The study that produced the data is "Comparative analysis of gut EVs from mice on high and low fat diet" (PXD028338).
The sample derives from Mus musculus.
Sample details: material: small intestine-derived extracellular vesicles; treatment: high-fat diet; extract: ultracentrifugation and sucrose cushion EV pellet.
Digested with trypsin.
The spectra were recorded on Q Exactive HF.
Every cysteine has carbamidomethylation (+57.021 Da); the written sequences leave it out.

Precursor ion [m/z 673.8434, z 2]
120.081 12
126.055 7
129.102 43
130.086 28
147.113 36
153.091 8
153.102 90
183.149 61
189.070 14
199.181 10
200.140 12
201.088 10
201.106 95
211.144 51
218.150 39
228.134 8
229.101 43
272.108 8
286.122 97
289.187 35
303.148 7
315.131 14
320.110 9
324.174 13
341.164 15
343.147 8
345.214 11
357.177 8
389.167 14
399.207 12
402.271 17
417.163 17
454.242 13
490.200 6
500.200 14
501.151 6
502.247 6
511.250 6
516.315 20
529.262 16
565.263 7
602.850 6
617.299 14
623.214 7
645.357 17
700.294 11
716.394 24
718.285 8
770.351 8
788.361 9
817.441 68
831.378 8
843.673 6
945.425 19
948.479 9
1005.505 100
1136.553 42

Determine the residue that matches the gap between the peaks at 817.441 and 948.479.
Measured gap 131.038 versus residue mass 131.040: a match to methionine (M).

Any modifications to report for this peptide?
Nope.

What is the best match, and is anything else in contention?
LPMGMTAENLAAK
Posterior probability: 99%

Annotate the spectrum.
y1-H2O at 129.102 | y1-NH3 at 130.086 | y1 at 147.113 | a2 at 183.149 | int(MG) at 189.070 | y2-H2O at 200.140 | int(AE) at 201.088 | int(PM-CO) at 201.106 | b2 at 211.144 | y2 at 218.150 | int(NL) at 228.134 | int(PM) at 229.101 | int(PMG) at 286.122 | y3 at 289.187 | int(AEN) at 315.131 | int(MGM) at 320.110 | b3-H2O at 324.174 | int(ENL) at 357.177 | b4 at 399.207 | y4 at 402.271 | int(PMGM) at 417.163 | y5 at 516.315 | y12++ at 617.299 | y6 at 645.357 | y7 at 716.394 | y8 at 817.441 | b8 at 831.378 | b9 at 945.425 | y9 at 948.479 | y10 at 1005.505 | y11 at 1136.553

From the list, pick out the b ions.
b2, b4, b8 and b9.

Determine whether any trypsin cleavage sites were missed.
It has none.

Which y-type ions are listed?
y1, y2, y3, y4, y5, y6, y7, y8, y9, y10, y11 and y12.